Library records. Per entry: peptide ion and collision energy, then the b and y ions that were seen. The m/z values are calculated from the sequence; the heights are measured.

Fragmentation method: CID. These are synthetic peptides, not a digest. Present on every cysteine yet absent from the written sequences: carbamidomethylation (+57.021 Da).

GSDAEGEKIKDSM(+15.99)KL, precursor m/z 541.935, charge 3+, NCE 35
260.197 = 16 [y2+]
331.125 = 9 [b4+]
369.197 = 7 [y6++]
407.232 = 1 [y3+]
425.739 = 9 [y7++]
444.209 = 1 [b9++]
460.167 = 10 [b5+]
489.786 = 26 [y8++]
494.264 = 94 [y4+]
508.256 = 9 [b10++]
517.189 = 18 [b6+]
554.308 = 3 [y9++]
565.770 = 22 [b11++]
582.818 = 74 [y10++]
609.291 = 19 [y5+]
646.231 = 6 [b7+]
647.340 = 62 [y11++]
682.804 = 82 [b13++]
737.386 = 12 [y6+]
740.372 = 100 [y13++]
746.851 = 65 [b14++]
774.326 = 3 [b8+]
850.470 = 3 [y7+]
887.411 = 10 [b9+]

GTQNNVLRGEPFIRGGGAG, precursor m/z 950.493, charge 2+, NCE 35
474.242 = 4 [y6+]
515.221 = 2 [b5+]
535.273 = 1 [b10++]
583.799 = 1 [b11++]
587.326 = 6 [y7+]
614.289 = 3 [b6+]
643.852 = 3 [y13++]
657.333 = 2 [b12++]
693.386 = 6 [y14++]
713.875 = 1 [b13++]
727.373 = 2 [b7+]
734.394 = 2 [y8+]
750.408 = 5 [y15++]
791.926 = 28 [b14++]
807.429 = 8 [y16++]
820.437 = 3 [b15++]
831.447 = 100 [y9+]
848.948 = 3 [b16++]
871.458 = 5 [y17++]
877.458 = 6 [b17++]
883.474 = 15 [b8+]
912.977 = 14 [b18++]
921.982 = 12 [y18++]
940.496 = 5 [b9+]
960.490 = 3 [y10+]
1017.511 = 38 [y11+]
1069.538 = 82 [b10+]
1166.591 = 3 [b11+]
1173.612 = 1 [y12+]
1286.696 = 2 [y13+]
1313.660 = 9 [b12+]
1426.744 = 7 [b13+]

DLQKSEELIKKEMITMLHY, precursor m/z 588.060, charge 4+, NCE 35
182.081 = 4 [y1+]
229.118 = 7 [b2+]
319.140 = 14 [y2+]
332.660 = 4 [y5++]
357.177 = 4 [b3+]
389.202 = 3 [y6++]
415.698 = 3 [b7++]
432.224 = 13 [y3+]
438.254 = 1 [b11+++]
469.589 = 7 [y11+++]
472.240 = 6 [b8++]
481.268 = 4 [b12+++]
485.272 = 3 [b4+]
507.284 = 19 [y12+++]
519.243 = 3 [y8++]
524.948 = 4 [b13+++]
528.782 = 3 [b9++]
550.298 = 28 [y13+++]
562.643 = 9 [b14+++]
563.265 = 32 [y4+]
572.304 = 4 [b5+]
596.326 = 4 [b15+++]
622.323 = 17 [y15+++]
640.006 = 6 [b16+++]
647.338 = 29 [y10++]
656.877 = 4 [b11++]
664.312 = 87 [y5+]
665.021 = 96 [y16+++]
677.700 = 17 [b17+++]
703.880 = 14 [y11++]
707.708 = 35 [y17+++]
721.398 = 19 [b12++]
723.387 = 100 [b18+++]
745.402 = 4 [y18+++]
760.422 = 12 [y12++]
777.396 = 14 [y6+]
786.919 = 17 [b13++]
824.944 = 7 [y13++]
830.389 = 29 [b7+]
843.461 = 19 [b14++]
889.465 = 1 [y14++]
893.985 = 7 [b15++]
908.437 = 4 [y7+]
932.981 = 7 [y15++]
943.473 = 16 [b8+]
959.505 = 4 [b16++]
1016.047 = 13 [b17++]
1037.479 = 3 [y8+]
1056.557 = 4 [b9+]
1165.574 = 1 [y9+]

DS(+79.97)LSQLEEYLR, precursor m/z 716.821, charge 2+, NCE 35
283.033 = 2 [b2+]
288.203 = 21 [y2+]
396.117 = 9 [b3+]
411.721 = 2 [y6++]
451.266 = 27 [y3+]
475.751 = 4 [y7++]
483.149 = 5 [b4+]
519.267 = 13 [y8++]
575.809 = 8 [y9++]
580.309 = 64 [y4+]
611.207 = 18 [b5+]
659.308 = 100 [y10++]
709.352 = 48 [y5+]
724.291 = 4 [b6+]
822.436 = 61 [y6+]
853.334 = 7 [b7+]
950.494 = 33 [y7+]
982.377 = 6 [b8+]
1037.526 = 43 [y8+]
1145.440 = 6 [b9+]
1150.610 = 6 [y9+]
1258.524 = 13 [b10+]

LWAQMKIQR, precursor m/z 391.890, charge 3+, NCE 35
272.682 = 10 [y4++]
300.171 = 16 [b2+]
338.202 = 1 [y5++]
402.231 = 2 [y6++]
416.262 = 2 [y3+]
437.750 = 100 [y7++]
530.790 = 67 [y8++]
544.357 = 1 [y4+]
675.397 = 2 [y5+]

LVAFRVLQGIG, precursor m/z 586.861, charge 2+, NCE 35
213.160 = 2 [b2+]
246.145 = 4 [y3+]
284.197 = 1 [b3+]
374.203 = 6 [y4+]
464.292 = 3 [b8++]
480.785 = 2 [y9++]
487.287 = 2 [y5+]
492.803 = 21 [b9++]
530.319 = 4 [y10++]
549.345 = 100 [b10++]
686.435 = 2 [b6+]
742.457 = 2 [y7+]
799.519 = 13 [b7+]
889.525 = 2 [y8+]
927.577 = 20 [b8+]
960.562 = 7 [y9+]
984.599 = 13 [b9+]

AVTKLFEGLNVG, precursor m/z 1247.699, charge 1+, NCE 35
513.340 = 4 [b5+]
660.408 = 10 [b6+]
735.367 = 2 [y7+]
789.451 = 33 [b7+]
846.472 = 5 [b8+]
848.451 = 1 [y8+]
959.556 = 34 [b9+]
976.546 = 4 [y9+]
1073.599 = 22 [b10+]
1077.594 = 7 [y10+]
1172.667 = 100 [b11+]

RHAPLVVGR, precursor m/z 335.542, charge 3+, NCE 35
147.587 = 2 [b2++]
166.108 = 7 [y3++]
175.119 = 11 [y1+]
183.106 = 11 [b3++]
215.642 = 15 [y4++]
232.140 = 63 [y2+]
288.174 = 100 [b5++]
294.167 = 14 [b2+]
320.711 = 78 [y6++]
331.209 = 68 [y3+]
356.229 = 9 [y7++]
365.204 = 54 [b3+]
387.243 = 14 [b7++]
415.753 = 1 [b8++]
424.759 = 10 [y8++]
430.277 = 75 [y4+]
462.257 = 1 [b4+]
543.361 = 10 [y5+]
575.341 = 38 [b5+]
640.414 = 7 [y6+]
674.410 = 8 [b6+]

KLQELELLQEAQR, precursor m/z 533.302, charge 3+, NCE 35
175.119 = 10 [y1+]
242.186 = 6 [b2+]
303.178 = 20 [y2+]
316.162 = 19 [y5++]
370.245 = 5 [b3+]
371.211 = 6 [b6++]
372.704 = 15 [y6++]
374.215 = 45 [y3+]
427.753 = 17 [b7++]
429.246 = 11 [y7++]
484.295 = 79 [b8++]
493.767 = 9 [y8++]
499.287 = 5 [b4+]
503.257 = 63 [y4+]
548.324 = 24 [b9++]
550.309 = 3 [y9++]
612.372 = 45 [b5+]
614.830 = 23 [y10++]
631.316 = 100 [y5+]
648.364 = 29 [b11++]
712.393 = 35 [b12++]
741.414 = 25 [b6+]
744.400 = 11 [y6+]
854.498 = 57 [b7+]
857.484 = 3 [y7+]
967.582 = 20 [b8+]
1095.641 = 3 [b9+]

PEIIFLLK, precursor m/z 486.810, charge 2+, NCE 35
147.113 = 3 [y1+]
227.103 = 41 [b2+]
260.197 = 5 [y2+]
340.187 = 16 [b3+]
373.281 = 5 [y3+]
453.271 = 5 [b4+]
520.349 = 15 [y4+]
600.339 = 7 [b5+]
633.433 = 35 [y5+]
713.423 = 11 [b6+]
746.517 = 100 [y6+]
826.507 = 5 [b7+]
875.560 = 28 [y7+]

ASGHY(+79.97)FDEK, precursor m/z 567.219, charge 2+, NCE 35
216.098 = 1 [b3+]
276.155 = 41 [y2+]
353.157 = 5 [b4+]
391.182 = 1 [y3+]
429.645 = 1 [b7++]
459.673 = 20 [y6++]
488.184 = 32 [y7++]
494.166 = 2 [b8++]
531.700 = 17 [y8++]
538.251 = 6 [y4+]
596.186 = 6 [b5+]
743.255 = 4 [b6+]
781.280 = 13 [y5+]
858.282 = 100 [b7+]
918.339 = 3 [y6+]
975.361 = 4 [y7+]
987.324 = 18 [b8+]

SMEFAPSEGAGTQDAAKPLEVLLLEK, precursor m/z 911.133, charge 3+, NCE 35
348.122 = 2 [b3+]
495.191 = 1 [b4+]
566.228 = 5 [b5+]
862.993 = 2 [y16++]
879.355 = 1 [b8+]
898.512 = 1 [y17++]
927.023 = 6 [y18++]
991.544 = 2 [y19++]
1035.060 = 2 [y20++]
1053.655 = 2 [y9+]
1083.586 = 100 [y21++]
1119.105 = 23 [y22++]
1192.639 = 15 [y23++]
1257.160 = 7 [y24++]

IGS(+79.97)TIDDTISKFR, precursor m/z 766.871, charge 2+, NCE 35
322.187 = 33 [y2+]
338.111 = 7 [b3+]
433.740 = 3 [y7++]
439.159 = 4 [b4+]
450.282 = 17 [y3+]
491.254 = 12 [y8++]
537.314 = 56 [y4+]
547.796 = 4 [y9++]
552.243 = 5 [b5+]
598.320 = 96 [y10++]
650.398 = 20 [y5+]
667.270 = 45 [b6+]
679.816 = 2 [b12++]
681.819 = 99 [y11++]
710.329 = 42 [y12++]
751.446 = 85 [y6+]
782.297 = 4 [b7+]
866.473 = 100 [y7+]
883.344 = 4 [b8+]
981.500 = 63 [y8+]
996.429 = 3 [b9+]
1083.461 = 3 [b10+]
1094.584 = 30 [y9+]
1195.632 = 18 [y10+]
1211.556 = 4 [b11+]
1358.624 = 5 [b12+]

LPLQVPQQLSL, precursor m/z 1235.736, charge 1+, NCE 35
452.287 = 3 [b4+]
551.355 = 18 [b5+]
648.408 = 1 [b6+]
685.388 = 100 [y6+]
776.466 = 8 [b7+]
784.456 = 13 [y7+]
904.525 = 22 [b8+]
912.515 = 3 [y8+]
1017.609 = 53 [b9+]
1025.599 = 4 [y9+]
1104.641 = 20 [b10+]
1122.652 = 5 [y10+]